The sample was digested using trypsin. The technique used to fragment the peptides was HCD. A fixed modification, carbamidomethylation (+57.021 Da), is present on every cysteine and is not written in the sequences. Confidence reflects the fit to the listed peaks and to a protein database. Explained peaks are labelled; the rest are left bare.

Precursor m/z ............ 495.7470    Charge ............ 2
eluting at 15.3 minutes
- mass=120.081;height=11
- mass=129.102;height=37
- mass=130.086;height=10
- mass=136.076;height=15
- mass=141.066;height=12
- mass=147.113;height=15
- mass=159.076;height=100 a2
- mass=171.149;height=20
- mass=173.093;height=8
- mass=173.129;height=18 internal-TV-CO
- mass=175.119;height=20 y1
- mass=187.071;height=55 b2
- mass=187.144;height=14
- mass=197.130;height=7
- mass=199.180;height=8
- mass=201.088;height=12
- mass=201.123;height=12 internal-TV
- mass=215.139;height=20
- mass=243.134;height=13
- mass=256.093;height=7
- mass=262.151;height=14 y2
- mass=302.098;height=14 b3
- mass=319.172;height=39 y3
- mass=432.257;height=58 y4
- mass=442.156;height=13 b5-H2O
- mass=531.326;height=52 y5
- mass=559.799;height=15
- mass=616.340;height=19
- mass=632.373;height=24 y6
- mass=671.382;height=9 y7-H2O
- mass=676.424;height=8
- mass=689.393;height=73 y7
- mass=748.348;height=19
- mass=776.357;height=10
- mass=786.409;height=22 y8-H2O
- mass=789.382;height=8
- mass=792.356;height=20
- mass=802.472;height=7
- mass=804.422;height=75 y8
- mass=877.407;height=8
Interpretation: DADGTVIGSR
Posterior probability: 99%
Modifications: none
Elemental formula: C39H67N13O17
Theoretical neutral mass: 989.4778 Da
Backbone bonds with an ion: 8 of 9
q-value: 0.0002
Order taken from the database: D1-A2